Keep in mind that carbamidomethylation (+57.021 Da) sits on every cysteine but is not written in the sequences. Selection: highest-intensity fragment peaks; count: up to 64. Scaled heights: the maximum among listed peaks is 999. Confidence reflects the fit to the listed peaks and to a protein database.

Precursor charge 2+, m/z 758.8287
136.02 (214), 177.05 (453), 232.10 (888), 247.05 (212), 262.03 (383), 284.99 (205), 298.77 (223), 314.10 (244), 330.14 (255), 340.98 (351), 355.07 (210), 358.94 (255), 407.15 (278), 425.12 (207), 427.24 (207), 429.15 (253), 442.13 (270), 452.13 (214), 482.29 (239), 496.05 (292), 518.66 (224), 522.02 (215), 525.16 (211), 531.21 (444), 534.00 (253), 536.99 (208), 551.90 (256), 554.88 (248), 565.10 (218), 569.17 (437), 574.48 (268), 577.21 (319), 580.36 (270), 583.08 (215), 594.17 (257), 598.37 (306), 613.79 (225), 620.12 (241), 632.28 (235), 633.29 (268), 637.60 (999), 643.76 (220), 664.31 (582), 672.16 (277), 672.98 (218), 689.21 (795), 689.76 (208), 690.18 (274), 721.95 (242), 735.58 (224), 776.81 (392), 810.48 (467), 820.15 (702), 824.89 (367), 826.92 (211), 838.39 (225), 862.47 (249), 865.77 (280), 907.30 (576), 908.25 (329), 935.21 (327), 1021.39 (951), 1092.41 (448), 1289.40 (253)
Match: GFGYANSMGTSPDGR
Confidence in the match: almost certain, 99%
Molecular formula: C63H93N19O23S
Monoisotopic mass: 1515.6412 Da
Precursor error: +1.1 ppm
Matched intensity: 36%
Bonds covered: 9 of 14
Neutral mass: 1515.643 Da
Annotation:
immonium Y: 136.02
a2: 177.05
y2: 232.10
b3: 262.03
y3-NH3: 330.14
b4-H2O: 407.15
b4: 425.12
b5: 496.05
y5: 531.21
y6: 632.28
y7: 689.21
y8: 820.15
y9: 907.30
y9 13C: 908.25
y10: 1021.39
y11: 1092.41

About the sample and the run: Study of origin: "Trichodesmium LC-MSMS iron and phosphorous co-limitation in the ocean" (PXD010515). Material from Trichodesmium erythraeum IMS101 was analysed. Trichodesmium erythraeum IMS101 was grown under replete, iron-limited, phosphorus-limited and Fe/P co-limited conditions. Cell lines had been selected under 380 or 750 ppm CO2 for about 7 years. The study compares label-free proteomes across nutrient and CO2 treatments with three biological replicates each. The sample: strain: IMS101. The proteins underwent trypsin digestion. Instrument | Orbitrap Fusion. Expect fragment mass errors of up to 0.5 m/z.